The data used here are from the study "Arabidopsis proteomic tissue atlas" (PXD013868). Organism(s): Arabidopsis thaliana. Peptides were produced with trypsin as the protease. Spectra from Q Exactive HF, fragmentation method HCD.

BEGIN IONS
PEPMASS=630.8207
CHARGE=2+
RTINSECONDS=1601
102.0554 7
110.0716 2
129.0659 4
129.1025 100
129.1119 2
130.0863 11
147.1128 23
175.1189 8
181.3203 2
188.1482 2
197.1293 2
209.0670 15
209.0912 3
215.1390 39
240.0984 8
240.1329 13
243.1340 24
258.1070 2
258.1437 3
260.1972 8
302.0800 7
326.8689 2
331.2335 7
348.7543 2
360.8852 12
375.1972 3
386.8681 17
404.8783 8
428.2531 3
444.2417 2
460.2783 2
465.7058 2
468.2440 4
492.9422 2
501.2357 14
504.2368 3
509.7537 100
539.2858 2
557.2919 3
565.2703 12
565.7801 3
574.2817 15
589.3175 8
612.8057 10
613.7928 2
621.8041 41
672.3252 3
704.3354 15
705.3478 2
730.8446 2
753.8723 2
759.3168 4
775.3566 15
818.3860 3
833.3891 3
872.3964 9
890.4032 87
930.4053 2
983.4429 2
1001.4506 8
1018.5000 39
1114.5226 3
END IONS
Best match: LEKGEDEEALK (confidence 0.99)
Mass error: +1.9 ppm; Explained intensity: 80%; Bond coverage: 10 of 10; Residues whose order the peaks leave open: none
Fragment assignments: imm E at 102.06, y1-H2O at 129.10, y1-NH3 at 130.09, y1 at 147.11, a2 at 215.14, internal-EK-H2O at 240.13, b2 at 243.13, internal-EK at 258.14, y2 at 260.20, y3 at 331.23, b4 at 428.25, y4 at 460.28, b8²⁺ at 465.71, y9-NH3²⁺ at 501.24, y9²⁺ at 509.75, b5-H2O at 539.29, b5 at 557.29, y10-H2O²⁺ at 565.27, y10²⁺ at 574.28, y5 at 589.32, parent-H2O²⁺ at 621.80, b6 at 672.33, y6 at 704.34, y7 at 833.39, y8-H2O at 872.40, y8 at 890.40, b8 at 930.41, b9-H2O at 983.44, b9 at 1001.45, y9 at 1018.50, b10 at 1114.52